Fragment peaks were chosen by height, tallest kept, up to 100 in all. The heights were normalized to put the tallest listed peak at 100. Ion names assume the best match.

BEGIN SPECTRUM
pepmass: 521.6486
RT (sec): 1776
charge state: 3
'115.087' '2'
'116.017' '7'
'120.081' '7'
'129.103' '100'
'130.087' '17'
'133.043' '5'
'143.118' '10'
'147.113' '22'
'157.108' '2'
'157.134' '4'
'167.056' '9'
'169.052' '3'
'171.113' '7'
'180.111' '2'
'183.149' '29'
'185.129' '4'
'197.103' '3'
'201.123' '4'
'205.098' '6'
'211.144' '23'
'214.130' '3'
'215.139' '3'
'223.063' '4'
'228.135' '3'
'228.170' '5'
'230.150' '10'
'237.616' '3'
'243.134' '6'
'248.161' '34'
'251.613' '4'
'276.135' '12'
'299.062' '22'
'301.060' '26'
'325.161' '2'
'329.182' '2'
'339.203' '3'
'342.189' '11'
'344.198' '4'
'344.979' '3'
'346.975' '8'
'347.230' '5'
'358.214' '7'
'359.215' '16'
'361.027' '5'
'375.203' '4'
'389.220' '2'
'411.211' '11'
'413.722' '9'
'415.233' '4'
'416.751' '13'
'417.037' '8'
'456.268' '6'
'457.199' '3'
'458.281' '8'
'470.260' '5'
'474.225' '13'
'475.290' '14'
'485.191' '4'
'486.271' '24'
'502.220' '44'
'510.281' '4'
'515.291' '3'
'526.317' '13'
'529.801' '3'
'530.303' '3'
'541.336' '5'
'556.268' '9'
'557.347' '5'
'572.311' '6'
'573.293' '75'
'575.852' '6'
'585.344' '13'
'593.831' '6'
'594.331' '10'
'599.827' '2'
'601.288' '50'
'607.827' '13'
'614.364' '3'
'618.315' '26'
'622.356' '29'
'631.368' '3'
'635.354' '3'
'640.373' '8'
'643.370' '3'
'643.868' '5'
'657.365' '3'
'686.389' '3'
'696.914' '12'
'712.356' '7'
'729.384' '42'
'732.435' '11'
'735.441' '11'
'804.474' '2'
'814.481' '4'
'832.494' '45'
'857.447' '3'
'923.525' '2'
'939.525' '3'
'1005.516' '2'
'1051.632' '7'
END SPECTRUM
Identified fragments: 147.113 y1; 248.161 y2; 347.230 y3; 541.336 y5; 1051.632 y9; 526.317 y9 2+; 575.852 y10 2+; 640.373 y11 2+; 696.914 y12 2+; 732.435 y13 2+; 171.113 b2; 129.103 y1-H2O; 130.087 y1-NH3; 230.150 y2-H2O; 214.130 y4-NH3 2+; 631.368 y11-H2O 2+; 143.118 a2
Interpretation: VAIEVPKREPPVTK (0.99)
Modified residues: none
Elemental formula: C71H123N19O20
Theoretical neutral mass: 1561.9192 Da
Share of listed intensity explained: 25%
Bonds covered: 9 of 13
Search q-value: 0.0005
Taxon: Sus scrofa
Precursor neutral mass: 1561.924 Da
Apparently also in the isolation window: RGQC[+57.0215]VKPLFGAVTK/3 at m/z 520.96, with 342.189 b3; 475.290 y5; 502.220 b4; 601.288 b5; 622.356 y6; 729.384 b6; 735.441 y7; 832.494 y8; 939.525 b8

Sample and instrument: Taxon: Sus scrofa domesticus. The enzyme used for digestion was trypsin. Recorded with HCD fragmentation (instrument: Q Exactive HF).